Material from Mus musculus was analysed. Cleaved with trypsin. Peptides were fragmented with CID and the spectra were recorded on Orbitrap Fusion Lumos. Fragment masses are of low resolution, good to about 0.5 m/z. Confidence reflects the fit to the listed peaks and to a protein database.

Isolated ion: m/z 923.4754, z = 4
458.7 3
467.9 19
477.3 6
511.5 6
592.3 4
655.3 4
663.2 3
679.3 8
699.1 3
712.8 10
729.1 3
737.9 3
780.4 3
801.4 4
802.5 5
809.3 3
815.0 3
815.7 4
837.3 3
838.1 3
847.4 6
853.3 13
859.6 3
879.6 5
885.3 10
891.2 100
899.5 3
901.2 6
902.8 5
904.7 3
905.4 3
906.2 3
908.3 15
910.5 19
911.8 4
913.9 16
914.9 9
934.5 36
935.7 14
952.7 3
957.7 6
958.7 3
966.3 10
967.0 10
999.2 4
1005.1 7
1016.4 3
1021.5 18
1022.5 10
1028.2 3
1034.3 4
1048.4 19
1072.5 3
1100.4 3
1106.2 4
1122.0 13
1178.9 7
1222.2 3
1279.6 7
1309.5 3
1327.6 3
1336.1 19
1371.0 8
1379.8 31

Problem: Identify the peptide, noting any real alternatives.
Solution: (tmt)-HALHIPQEATFENTLYFNSNLSPGTSDTK(tmt)
Estimated confidence: very strong, 99%

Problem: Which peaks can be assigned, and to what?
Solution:
y7^2 467.9
y2 477.3
y3 592.3
y4 679.3
b11^2 737.9
y5 780.4
b5 801.4
b12^2 802.5
b20^3 853.3
b21^3 891.2
b14^2 910.5
y7 934.5
b15^2 967.0
y8 1021.5
y8 iso1 1022.5
b16^2 1048.4
b17^2 1122.0
b19^2 1222.2
b21^2 1336.1

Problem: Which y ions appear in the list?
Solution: y2, y3, y4, y5, y7 and y8.

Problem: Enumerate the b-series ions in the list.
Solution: b5, b11, b12, b14, b15, b16, b17, b19, b20 and b21.

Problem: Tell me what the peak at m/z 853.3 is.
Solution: m/z 853.3 corresponds to b20^3, i.e. the first 20 residues (HALHIPQEATFENTLYFNSN), charge 3+.